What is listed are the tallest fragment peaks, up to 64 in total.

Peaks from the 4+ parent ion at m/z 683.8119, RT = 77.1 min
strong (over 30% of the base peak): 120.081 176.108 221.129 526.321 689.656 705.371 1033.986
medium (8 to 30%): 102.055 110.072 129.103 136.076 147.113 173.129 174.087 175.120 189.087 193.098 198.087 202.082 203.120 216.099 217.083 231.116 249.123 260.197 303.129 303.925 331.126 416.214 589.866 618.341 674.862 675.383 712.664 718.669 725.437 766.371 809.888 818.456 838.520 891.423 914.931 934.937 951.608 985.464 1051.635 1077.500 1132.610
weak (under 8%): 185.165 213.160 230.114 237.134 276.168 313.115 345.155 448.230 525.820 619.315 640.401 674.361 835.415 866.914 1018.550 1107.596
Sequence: FTNSESPTSYSHMDSDKLSGLWSR (0.99)
Modified residues: none
Molecular formula: C117H174N32O42S
Monoisotopic mass: 2731.2184 Da
Intensity explained: 57%
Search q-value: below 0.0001
Organism: Mus musculus
Interpreted peaks: y1 (175.120) | y3 (448.230) | y5 (618.341) | y6 (705.371) | y7 (818.456) | y13^2+ (766.371) | y14^2+ (809.888) | y15^2+ (891.423) | y16^2+ (934.937) | y17^2+ (985.464) | y18^2+ (1033.986) | y18^3+ (689.656) | y19^2+ (1077.500) | y19^3+ (718.669) | b2 (249.123) | b2-H2O (231.116) | b3-H2O (345.155) | a2 (221.129) | internal NS-CO (174.087) | internal TN-H2O (198.087) | internal NS (202.082) | internal TN (216.099) | internal SE (217.083) | internal NSE-H2O (313.115) | internal NSE (331.126) | immonium E (102.055) | immonium H (110.072) | immonium F (120.081) | immonium Y (136.076)
Probably co-isolated: TSNLLLSHAGILK (2+), giving y1 (147.113) | b2 (189.087) | y2 (260.197) | b3 (303.129) | b4 (416.214) | y7 (725.437) | y8 (838.520)

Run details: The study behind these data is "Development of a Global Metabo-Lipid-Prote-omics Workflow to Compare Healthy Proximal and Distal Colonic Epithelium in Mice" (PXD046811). Biological source: Mus musculus. Proteins were subjected to digestion with trypsin. Which instrument and fragmentation? Q Exactive HF-X and HCD.